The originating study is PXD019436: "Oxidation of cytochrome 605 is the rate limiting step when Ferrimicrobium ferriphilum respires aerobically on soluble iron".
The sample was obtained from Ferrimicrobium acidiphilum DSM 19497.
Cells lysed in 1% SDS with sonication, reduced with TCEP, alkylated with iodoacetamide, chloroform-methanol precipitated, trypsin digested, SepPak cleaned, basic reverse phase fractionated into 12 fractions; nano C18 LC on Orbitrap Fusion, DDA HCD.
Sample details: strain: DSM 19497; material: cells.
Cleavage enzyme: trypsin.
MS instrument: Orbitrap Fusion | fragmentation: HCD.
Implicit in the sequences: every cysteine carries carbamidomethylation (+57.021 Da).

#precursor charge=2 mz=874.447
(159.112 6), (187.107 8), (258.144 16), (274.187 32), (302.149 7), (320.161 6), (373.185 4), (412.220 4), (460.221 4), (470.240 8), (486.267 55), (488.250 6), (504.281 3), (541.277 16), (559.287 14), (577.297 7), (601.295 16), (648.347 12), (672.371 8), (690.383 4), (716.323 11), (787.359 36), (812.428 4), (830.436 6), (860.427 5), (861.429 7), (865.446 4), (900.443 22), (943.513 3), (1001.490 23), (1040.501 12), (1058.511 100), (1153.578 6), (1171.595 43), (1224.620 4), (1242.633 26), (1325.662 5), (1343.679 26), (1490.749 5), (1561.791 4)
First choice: SVAFTALGTIADDPDVR
Est. probability: 0.99
Modified residues: none
Formula: C76H122N20O27
Cleavages seen: 13 of 16
From protein: Aminopeptidase (pepN, A0A0D8FXE1)
Protein positions: 644-660
Neutral mass: 1746.879 Da
Residues the ladder does not order: S1-V2, P14-D15, V16-R17
Fragment ions: 1058.51 is y10, 486.27 is y4, 1171.60 is y11, 787.36 is y7, 274.19 is y2, 1242.63 is y12, 1343.68 is y13, 1001.49 is y9, 900.44 is y8, 258.14 is b3, 601.30 is y5, 559.29 is b6-H2O, 1040.50 is y10-H2O, 716.32 is y6, 187.11 is b2, 672.37 is b7-H2O, 577.30 is b6, 302.15 is int. AFT-H2O, 1153.58 is y11-H2O, 320.16 is int. AFT, 159.11 is a2, 830.44 is b9-H2O, 488.25 is b5-H2O, 1325.66 is y13-H2O, 1490.75 is y14, 690.38 is b7, 1224.62 is y12-H2O, 865.45 is precursor-H2O^2+, 1561.79 is y15